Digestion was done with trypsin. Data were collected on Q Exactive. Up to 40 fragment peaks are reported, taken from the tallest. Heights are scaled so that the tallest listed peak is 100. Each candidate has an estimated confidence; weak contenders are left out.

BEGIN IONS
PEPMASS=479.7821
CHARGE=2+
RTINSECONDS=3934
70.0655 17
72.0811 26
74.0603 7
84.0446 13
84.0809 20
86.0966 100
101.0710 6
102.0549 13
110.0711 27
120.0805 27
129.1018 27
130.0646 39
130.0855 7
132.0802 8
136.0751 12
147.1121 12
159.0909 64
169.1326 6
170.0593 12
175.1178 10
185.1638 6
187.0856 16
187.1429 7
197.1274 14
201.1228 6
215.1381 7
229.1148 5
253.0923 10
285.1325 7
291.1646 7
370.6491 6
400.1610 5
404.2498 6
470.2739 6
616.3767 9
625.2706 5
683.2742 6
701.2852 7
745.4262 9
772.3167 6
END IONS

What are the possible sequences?
- IDNVIISGK, probability 99%

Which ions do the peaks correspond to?
imm(V) 72.0811
imm(K-NH3) 84.0809
imm(L/I) 86.0966
y1-H2O 129.1018
y1-NH3 130.0855
y1 147.1121
a2 201.1228
b2 229.1148
y3 291.1646
y4 404.2498

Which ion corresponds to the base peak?
Identity of m/z 86.0966: imm(L/I) - the immonium ion of leucine or isoleucine.